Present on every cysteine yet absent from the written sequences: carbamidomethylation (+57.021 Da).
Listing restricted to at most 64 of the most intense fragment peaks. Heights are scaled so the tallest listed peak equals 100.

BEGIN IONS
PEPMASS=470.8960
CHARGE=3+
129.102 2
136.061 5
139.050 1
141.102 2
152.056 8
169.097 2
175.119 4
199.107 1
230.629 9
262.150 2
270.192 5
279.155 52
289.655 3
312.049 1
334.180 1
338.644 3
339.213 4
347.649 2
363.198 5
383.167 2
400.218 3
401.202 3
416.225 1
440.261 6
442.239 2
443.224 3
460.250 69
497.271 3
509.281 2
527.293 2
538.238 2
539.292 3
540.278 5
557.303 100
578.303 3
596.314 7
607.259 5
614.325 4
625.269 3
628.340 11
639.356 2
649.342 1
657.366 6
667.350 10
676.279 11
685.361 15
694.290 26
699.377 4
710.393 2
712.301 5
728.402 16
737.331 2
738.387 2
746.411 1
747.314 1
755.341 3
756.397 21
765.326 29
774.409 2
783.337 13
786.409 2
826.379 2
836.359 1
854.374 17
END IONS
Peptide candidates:
1. RLS(ph)TSSAAPPTSR - probable, 90%
2. RLST(ph)SSAAPPTSR - unlikely, 10%
Too few site-determining ions to place the modification firmly.
PTMs: phosphorylation on S3 | Elemental formula: C54H96N19O23P | Bonds covered: 10 of 12 | Residues the ladder does not order: R1-L2, S3-T4
Matched peaks (best match): internal-AP-CO = 141.102; internal-AP = 169.097; y1 = 175.119; internal-PT = 199.107; y4++ = 230.629; y2 = 262.150; b2 = 270.192; y5++ = 279.155; b3-H3PO4 = 339.213; b6-H2O++ = 347.649; y3 = 363.198; b7-H2O++ = 383.167; b4-H3PO4 = 440.261; y4-H2O = 442.239; y4-NH3 = 443.224; y4 = 460.250; b5-H3PO4 = 527.293; b4 = 538.238; y5-H2O = 539.292; y5-NH3 = 540.278; y5 = 557.303; b5-H2O = 607.259; b6-H3PO4 = 614.325; b5 = 625.269; y6 = 628.340; b7-H3PO4 = 685.361; b6-H2O = 694.290; y7 = 699.377; b6 = 712.301; a7 = 755.341; b8-H3PO4 = 756.397; b7-H2O = 765.326; b7 = 783.337; y8 = 786.409; a8 = 826.379; b8-H2O = 836.359; b8 = 854.374

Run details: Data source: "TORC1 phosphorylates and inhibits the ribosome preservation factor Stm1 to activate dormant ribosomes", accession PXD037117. Organisms in this study: Saccharomyces cerevisiae and Homo sapiens. Conditions of this sample: extract: phosphopeptides (Fe(III)-IMAC enrichment). Instrument = Orbitrap Fusion Lumos.